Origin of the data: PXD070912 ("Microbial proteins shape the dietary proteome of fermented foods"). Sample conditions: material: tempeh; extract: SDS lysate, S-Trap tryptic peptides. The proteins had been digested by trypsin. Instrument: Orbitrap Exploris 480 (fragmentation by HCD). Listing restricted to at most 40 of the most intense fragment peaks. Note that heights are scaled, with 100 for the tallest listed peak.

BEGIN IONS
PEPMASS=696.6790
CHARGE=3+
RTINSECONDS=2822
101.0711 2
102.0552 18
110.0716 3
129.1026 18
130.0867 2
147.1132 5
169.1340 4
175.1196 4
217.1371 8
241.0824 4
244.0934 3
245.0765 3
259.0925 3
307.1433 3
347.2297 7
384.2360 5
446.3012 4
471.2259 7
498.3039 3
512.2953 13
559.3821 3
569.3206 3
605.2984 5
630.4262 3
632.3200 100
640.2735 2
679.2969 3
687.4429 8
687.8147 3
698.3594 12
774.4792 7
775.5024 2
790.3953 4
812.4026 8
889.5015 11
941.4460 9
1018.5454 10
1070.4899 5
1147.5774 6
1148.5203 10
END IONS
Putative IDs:
- RNLQGENEEEDSGAIVTVK, 99%
Modified residues: none
Elemental formula: C85H142N26O35
Intensity explained: 50%
Ion assignments:
101.0711  Imm-Q
102.0552  Imm-E
129.1026  y1-H2O
130.0867  y1-NH3
147.1132  y1
347.2297  y3
384.2360  b3
446.3012  y4
471.2259  b8²⁺
512.2953  b4
559.3821  y5
569.3206  b5
630.4262  y6
687.4429  y7
698.3594  b6
774.4792  y8
812.4026  b7
889.5015  y9
941.4460  b8
1018.5454  y10
1070.4899  b9
1147.5774  y11